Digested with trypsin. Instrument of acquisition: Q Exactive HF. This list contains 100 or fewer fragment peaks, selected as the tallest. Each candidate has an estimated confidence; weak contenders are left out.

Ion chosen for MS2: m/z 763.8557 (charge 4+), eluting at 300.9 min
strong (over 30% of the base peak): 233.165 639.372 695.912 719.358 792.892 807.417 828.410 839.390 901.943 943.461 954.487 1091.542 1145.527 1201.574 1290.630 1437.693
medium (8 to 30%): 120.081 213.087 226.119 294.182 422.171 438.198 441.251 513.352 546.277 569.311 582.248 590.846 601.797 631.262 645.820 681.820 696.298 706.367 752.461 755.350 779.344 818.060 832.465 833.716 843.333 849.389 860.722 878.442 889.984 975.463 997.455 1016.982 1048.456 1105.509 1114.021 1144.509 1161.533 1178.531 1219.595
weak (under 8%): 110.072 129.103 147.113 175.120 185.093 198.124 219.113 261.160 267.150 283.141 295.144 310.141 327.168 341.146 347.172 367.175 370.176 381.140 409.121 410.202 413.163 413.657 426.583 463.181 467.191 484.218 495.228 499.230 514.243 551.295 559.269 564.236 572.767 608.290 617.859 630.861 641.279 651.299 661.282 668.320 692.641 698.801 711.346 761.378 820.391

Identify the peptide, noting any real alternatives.
FIPDPQGSNM[Oxidation]M[Oxidation]FAFFAQHFTHQFFK, 99%

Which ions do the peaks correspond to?
110.072 = immonium H, 120.081 = immonium F, 129.103 = y1-H2O, 147.113 = y1, 185.093 = internal-PD-CO, 198.124 = internal-PQ-CO, 213.087 = internal-PD, 219.113 = internal-FA, 226.119 = internal-PQ, 233.165 = a2, 261.160 = b2, 267.150 = internal-FF-CO, 283.141 = internal-PQG, 294.182 = y2, 295.144 = internal-FF, 310.141 = internal-PDP, 341.146 = internal-DPQ, 347.172 = internal-FAQ, 367.175 = internal-THQ, 409.121 = internal-NM[Oxidation]M[Oxidation], 438.198 = internal-PDPQ, 441.251 = y3, 484.218 = internal-PQGSN, 514.243 = internal-QHFT, 546.277 = y8++, 551.295 = y4-H2O, 569.311 = y4, 601.797 = y9-NH3++, 645.820 = y10++, 706.367 = y5, 719.358 = y11++, 792.892 = y12++, 807.417 = y6, 828.410 = y13++, 860.722 = y21+++, 901.943 = y14++, 943.461 = y15-CH4SO++, 954.487 = y7, 975.463 = y15++, 1091.542 = y8, 1201.574 = y9-H2O, 1219.595 = y9, 1290.630 = y10, 1437.693 = y11

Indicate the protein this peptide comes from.
Prostaglandin G/H synthase 2 (PTGS2, P35354, Homo sapiens), residues 173 to 197.

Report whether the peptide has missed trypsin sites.
Missed sites: 0.